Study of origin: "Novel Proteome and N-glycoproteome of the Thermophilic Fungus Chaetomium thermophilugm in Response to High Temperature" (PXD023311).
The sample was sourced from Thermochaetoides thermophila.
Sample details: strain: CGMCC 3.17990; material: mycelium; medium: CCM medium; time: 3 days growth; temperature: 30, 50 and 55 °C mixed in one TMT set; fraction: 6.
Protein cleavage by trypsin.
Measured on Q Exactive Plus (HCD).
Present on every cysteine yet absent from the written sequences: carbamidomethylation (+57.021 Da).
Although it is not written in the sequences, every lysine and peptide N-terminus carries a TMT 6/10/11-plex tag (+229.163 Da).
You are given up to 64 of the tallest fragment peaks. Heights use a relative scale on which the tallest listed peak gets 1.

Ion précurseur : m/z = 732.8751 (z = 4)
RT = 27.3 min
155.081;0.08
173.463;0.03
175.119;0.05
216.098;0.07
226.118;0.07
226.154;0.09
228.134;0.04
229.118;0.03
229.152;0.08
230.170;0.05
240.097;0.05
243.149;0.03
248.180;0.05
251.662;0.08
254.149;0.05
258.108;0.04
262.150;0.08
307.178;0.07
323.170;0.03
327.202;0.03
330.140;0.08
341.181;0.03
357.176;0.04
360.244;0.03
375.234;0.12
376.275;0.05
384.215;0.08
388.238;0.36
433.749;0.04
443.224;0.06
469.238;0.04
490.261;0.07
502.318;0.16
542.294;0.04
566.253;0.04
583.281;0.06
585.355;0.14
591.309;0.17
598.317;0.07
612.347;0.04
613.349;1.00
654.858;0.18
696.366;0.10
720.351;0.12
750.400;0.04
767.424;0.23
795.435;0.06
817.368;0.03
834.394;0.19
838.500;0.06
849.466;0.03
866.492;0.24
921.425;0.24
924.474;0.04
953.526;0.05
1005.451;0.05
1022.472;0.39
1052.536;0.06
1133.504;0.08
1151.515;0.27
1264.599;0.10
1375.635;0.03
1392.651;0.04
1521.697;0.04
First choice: GTPQPGVSQNLVEQLETSNETDISR
Confidence in the match: 0.99
Modified residues: only the fixed ones
Molecular formula: C119[13C]4H203N34[15N]O47
Calculated monoisotopic mass: 2927.4675 Da
Mass error: +1.3 ppm
Share of listed intensity explained: 78%
Backbone bonds with an ion: 18 of 24
Protein: MICOS complex subunit mic19 (CTHT_0012250, G0S140)
Protein positions: 18-42
Measured neutral mass: 2927.471 Da
Order taken from the database: G1-T2, P3-Q4, P5-G6, Q9-V12
What each peak is: 175.12 [y1]; 262.15 [y2]; 375.23 [y3]; 490.26 [y4]; 591.31 [y5]; 720.35 [y6]; 834.39 [y7]; 921.43 [y8]; 1022.47 [y9]; 1151.52 [y10]; 1264.60 [y11]; 1392.65 [y12]; 1521.70 [y13]; 388.24 [b2]; 613.35 [b4]; 767.42 [b6]; 866.49 [b7]; 953.53 [b8]; 817.37 [y7-NH3]; 1005.45 [y9-NH3]; 1133.50 [y10-H2O]; 1375.64 [y12-NH3]; 750.40 [b6-NH3]; 849.47 [b7-NH3]; 360.24 [a2]; 585.36 [a4]; 838.50 [a7]; 155.08 [PG internal]; 216.10 [SQ internal]; 226.12 [PQ internal]; 228.13 [NL internal]; 229.12 [VE internal]; 240.10 [EQ-H2O internal]; 254.15 [PGV internal]; 258.11 [EQ internal]; 323.17 [PQP internal]; 327.20 [NLV internal]; 330.14 [SQN internal]; 341.18 [PGVS internal]; 357.18 [VEQ internal]; 443.22 [SQNL internal]; 469.24 [PGVSQ internal]; 583.28 [PGVSQN internal]; 230.17 [tag ion]